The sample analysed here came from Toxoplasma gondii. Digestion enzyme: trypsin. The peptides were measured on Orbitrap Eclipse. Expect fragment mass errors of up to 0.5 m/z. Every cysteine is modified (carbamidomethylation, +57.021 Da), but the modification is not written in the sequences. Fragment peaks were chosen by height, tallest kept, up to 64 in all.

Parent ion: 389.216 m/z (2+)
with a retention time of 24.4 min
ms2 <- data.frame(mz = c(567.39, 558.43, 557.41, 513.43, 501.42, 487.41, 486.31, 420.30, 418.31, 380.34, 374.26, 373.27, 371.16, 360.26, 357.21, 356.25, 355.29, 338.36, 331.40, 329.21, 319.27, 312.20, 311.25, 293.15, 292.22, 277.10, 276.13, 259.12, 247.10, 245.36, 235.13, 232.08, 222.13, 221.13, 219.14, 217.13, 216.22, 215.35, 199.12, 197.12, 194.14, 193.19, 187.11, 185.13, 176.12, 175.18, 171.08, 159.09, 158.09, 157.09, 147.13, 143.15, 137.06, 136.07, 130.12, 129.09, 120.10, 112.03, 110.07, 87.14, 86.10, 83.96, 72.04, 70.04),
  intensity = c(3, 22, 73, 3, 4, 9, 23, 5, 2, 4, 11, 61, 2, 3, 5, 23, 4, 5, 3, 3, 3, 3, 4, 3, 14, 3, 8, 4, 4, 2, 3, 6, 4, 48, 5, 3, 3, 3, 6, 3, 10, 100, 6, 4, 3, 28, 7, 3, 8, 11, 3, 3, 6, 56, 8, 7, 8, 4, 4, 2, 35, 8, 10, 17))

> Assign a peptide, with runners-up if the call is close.
  GYALPTR, probability 0.99

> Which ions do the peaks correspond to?
175.18: y1 | 276.13: y2 | 373.27: y3 | 486.31: y4 | 557.41: y5 | 221.13: b2 | 292.22: b3 | 157.09: y1-H2O | 355.29: y3-H2O | 356.25: y3-NH3 | 193.19: a2 | 70.04: imm P | 86.10: imm L/I | 136.07: imm Y | 357.21: y3-NH3 iso1 | 374.26: y3 iso1 | 487.41: y4 iso1 | 558.43: y5 iso1

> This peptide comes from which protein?
Choline transporter-like protein (TGME49_220930, S8FAW6), residues 11 to 17.